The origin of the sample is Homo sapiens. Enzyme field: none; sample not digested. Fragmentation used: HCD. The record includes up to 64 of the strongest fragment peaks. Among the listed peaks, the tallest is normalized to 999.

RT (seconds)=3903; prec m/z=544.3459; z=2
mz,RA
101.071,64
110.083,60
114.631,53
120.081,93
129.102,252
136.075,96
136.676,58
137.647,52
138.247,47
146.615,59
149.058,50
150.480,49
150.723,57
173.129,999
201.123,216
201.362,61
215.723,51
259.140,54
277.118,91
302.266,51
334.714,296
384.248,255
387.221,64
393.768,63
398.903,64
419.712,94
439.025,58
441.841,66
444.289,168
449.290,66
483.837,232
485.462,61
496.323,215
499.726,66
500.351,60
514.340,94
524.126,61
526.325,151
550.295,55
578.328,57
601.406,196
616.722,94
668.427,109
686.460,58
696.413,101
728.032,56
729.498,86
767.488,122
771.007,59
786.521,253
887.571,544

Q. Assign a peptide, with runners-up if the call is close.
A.
1. TVTGKTVRLL: very strong, 99%

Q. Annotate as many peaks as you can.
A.
173.129	a2+
201.123	b2+
393.768	y7++
444.289	y8++
500.351	y4+
601.406	y5+
729.498	y6+
786.521	y7+
887.571	y8+

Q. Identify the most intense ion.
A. That's a2+ at m/z 173.129, in other words the first 2 residues (TV), charge 1+, minus CO.

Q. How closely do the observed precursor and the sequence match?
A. +1.1 ppm, based on a calculated m/z of 544.3453.

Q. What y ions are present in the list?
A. y4, y5, y6, y7 and y8.

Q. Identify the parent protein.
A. DNA replication licensing factor MCM4 (MCM4, P33991), residues 854 to 863.